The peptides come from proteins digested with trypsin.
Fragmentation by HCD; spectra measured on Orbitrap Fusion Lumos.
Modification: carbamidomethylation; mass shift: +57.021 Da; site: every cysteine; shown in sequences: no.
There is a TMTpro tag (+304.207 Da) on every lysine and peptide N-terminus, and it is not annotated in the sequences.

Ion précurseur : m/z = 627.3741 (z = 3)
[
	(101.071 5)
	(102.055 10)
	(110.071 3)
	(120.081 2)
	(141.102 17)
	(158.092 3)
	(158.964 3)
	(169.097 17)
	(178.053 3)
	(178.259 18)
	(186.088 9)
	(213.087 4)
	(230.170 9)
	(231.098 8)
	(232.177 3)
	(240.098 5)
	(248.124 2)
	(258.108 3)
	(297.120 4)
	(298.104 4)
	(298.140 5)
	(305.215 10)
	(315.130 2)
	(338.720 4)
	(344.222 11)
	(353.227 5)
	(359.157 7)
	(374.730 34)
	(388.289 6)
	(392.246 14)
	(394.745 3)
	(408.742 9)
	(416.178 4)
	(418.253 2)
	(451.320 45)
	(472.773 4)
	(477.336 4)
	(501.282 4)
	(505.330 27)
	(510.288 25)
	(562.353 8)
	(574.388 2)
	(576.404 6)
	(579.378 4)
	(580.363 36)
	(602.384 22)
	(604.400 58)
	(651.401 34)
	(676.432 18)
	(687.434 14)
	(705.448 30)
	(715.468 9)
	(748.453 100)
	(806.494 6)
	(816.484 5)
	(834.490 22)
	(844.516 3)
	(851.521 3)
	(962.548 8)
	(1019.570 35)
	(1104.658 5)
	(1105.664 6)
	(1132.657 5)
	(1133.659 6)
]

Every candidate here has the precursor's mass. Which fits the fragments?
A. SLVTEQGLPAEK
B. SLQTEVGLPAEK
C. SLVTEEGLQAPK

Option A: SLVTEQGLPAEK.

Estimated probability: 0.99
Peak labels: 451.320 y_1, 580.363 y_2, 651.401 y_3, 748.453 y_4, 374.730 y_4++, 392.246 b_1, 505.330 b_2, 604.400 b_3, 705.448 b_4, 834.490 b_5, 962.548 b_6, 1019.570 b_7, 1132.657 b_8, 562.353 y_2-H2O, 844.516 y_5-NH3, 687.434 b_4-H2O, 816.484 b_5-H2O, 477.336 a_2, 576.404 a_3, 806.494 a_5, 1104.658 a_8, 141.102 internal-PA-CO, 158.092 internal-QG-CO, 169.097 internal-PA, 186.088 internal-QG, 213.087 internal-TE-H2O, 231.098 internal-TE, 240.098 internal-EQ-H2O, 258.108 internal-EQ, 297.120 internal-EQG-H2O, 298.140 internal-PAE, 315.130 internal-EQG, 359.157 internal-TEQ, 416.178 internal-TEQG, 101.071 immonium Q, 102.055 immonium E, 305.215 tag ion, 1105.664 a_8 isotope, 1133.659 b_8 isotope